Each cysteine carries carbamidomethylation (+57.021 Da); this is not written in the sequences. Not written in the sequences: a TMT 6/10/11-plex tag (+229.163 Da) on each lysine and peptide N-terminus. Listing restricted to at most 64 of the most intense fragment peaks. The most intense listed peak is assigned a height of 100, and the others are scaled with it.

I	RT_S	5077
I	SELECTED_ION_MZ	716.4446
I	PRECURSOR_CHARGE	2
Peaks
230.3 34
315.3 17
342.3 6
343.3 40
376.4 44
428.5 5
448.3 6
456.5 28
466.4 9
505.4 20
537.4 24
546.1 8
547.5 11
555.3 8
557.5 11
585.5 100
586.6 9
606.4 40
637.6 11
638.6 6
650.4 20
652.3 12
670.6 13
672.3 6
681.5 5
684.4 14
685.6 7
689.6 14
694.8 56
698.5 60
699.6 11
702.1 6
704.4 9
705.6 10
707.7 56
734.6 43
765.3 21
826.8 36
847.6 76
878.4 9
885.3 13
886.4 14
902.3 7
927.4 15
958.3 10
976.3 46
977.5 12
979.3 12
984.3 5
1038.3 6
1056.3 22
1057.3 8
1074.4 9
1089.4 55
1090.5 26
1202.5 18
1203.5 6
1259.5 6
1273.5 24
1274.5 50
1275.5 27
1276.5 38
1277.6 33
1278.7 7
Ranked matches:
#1 LLEIQTEK (prob. 99%)
PTMs: only the fixed ones; Molecular formula: C59[13C]8H116N12[15N]2O19; Mass error: -0.3 ppm; Bond coverage: 7 of 7; Protein match: Centromere protein H (CENPH, Q9H3R5); Neutral mass: 1430.875 Da
Fragment matches: a1 315.3, b1 343.3, y1 376.4, a2 428.5, b2 456.5, y2 505.4, a3 557.5, b3 585.5, b3 13C 586.6, y3 606.4, b4-NH3 681.5, b4 698.5, b4 13C 699.6, precursor-H2O(2+) 707.7, y4 734.6, b5 826.8, y5 847.6, b6 927.4, y6 976.3, y6 13C 977.5, y7 1089.4, y7 13C 1090.5

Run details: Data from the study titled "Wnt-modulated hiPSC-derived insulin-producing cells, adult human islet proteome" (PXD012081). The sample was taken from Homo sapiens. Experimental condition: run type: fraction series; material: hiPSC-derived pancreatic endocrine cells and adult pancreatic islets (mixed in TMT pool); extract: basic pH reversed-phase peptide fraction. The proteins had been digested by trypsin. Instrument used: Orbitrap Fusion. Fragmentation used: CID. Fragment masses are of low resolution, good to about 0.5 m/z.